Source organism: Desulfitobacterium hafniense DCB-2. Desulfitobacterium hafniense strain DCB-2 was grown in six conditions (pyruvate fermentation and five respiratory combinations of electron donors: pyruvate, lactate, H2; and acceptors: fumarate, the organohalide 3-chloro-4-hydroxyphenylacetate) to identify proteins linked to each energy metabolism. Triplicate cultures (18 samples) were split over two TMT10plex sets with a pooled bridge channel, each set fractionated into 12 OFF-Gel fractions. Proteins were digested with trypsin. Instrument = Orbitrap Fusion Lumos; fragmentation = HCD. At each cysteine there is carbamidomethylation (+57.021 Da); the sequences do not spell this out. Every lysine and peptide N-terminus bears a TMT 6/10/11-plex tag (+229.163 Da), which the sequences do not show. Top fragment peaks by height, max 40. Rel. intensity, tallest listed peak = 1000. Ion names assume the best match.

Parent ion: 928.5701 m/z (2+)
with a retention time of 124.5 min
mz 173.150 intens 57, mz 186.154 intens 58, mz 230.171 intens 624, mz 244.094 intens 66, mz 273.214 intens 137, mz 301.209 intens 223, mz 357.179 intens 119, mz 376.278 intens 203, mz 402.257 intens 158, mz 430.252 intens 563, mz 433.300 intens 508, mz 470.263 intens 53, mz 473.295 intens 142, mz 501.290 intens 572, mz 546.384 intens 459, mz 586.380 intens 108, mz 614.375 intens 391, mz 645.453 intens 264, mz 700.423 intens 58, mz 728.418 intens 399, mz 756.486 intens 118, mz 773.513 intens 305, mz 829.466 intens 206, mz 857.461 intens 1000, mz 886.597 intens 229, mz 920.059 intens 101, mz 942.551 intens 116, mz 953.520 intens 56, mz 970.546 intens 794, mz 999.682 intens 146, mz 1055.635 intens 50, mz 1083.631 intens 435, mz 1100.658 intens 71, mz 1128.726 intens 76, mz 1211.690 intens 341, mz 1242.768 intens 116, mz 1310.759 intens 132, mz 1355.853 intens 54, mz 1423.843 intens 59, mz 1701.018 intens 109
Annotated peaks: [(376.278, "y1 +K"), (433.300, "y2 +G"), (546.384, "y3 +L"), (645.453, "y4 +V"), (773.513, "y5 +Q"), (886.597, "y6 +I"), (999.682, "y7 +L"), (1128.726, "y8 +E"), (1242.768, "y9 +N"), (1355.853, "y10 +L"), (301.209, "b1 +A"), (430.252, "b2 +E"), (501.290, "b3 +A"), (614.375, "b4 +L"), (728.418, "b5 +N"), (857.461, "b6 +E"), (970.546, "b7 +L"), (1083.631, "b8 +I"), (1211.690, "b9 +Q"), (1310.759, "b10 +V"), (1423.843, "b11 +L"), (756.486, "y5-NH3"), (953.520, "b7-NH3"), (273.214, "a1"), (402.257, "a2"), (473.295, "a3"), (586.380, "a4"), (700.423, "a5"), (829.466, "a6"), (942.551, "a7"), (1055.635, "a8"), (920.059, "precursor-NH3++"), (244.094, "internal NE"), (357.179, "internal LNE"), (470.263, "internal LNEL"), (230.171, "intact tag")]
ID: AEALNELIQVLGK (99%)
Elemental formula: C78[13C]8H148N18[15N]2O24; Error: +3.9 ppm; Share of listed intensity explained: 97%; Bonds covered: 12 of 12; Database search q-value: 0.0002; From protein: FAD linked oxidase domain protein (Dhaf_4518, B8FWM1); Residues: 4-16; Measured neutral mass: 1855.126 Da